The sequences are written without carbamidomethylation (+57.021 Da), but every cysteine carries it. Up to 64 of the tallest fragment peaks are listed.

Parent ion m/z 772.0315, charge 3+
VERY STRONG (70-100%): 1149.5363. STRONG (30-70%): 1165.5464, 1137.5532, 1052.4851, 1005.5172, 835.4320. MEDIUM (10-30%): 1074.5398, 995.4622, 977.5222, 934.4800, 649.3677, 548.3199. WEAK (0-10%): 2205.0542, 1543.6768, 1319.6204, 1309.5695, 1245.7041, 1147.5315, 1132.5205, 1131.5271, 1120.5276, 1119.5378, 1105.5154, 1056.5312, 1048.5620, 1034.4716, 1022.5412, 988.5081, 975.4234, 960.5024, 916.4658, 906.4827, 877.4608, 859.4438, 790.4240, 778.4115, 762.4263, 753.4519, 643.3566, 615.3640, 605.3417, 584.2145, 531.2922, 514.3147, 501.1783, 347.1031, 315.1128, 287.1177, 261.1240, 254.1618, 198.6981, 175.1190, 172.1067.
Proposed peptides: {"RPLFEFSGACPGCGETPYIR": 0.99}
Theoretical neutral mass: 2313.0671 Da
Precursor error: +2.4 ppm
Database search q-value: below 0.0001
Fragment matches: 175.1190 y1; 548.3199 y4; 649.3677 y5; 778.4115 y6; 835.4320 y7; 995.4622 y8; 1052.4851 y9; 1149.5363 y10; 1309.5695 y11; 254.1618 b2; 514.3147 b4; 643.3566 b5; 790.4240 b6; 877.4608 b7; 934.4800 b8; 1005.5172 b9; 1165.5464 b10; 1319.6204 b12; 531.2922 y4-NH3; 1034.4716 y9-H2O; 1131.5271 y10-H2O; 1132.5205 y10-NH3; 859.4438 b7-H2O; 916.4658 b8-H2O; 1147.5315 b10-H2O; 615.3640 a5; 762.4263 a6; 906.4827 a8; 977.5222 a9; 1137.5532 a10; 261.1240 internal-PY; 315.1128 internal-CPG; 347.1031 internal-CGE; 501.1783 internal-PGCGE

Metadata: Sample details: organism: Treponema phagedenis; material: cell pellet. Enzyme: trypsin. For these measurements the instrument was Q Exactive.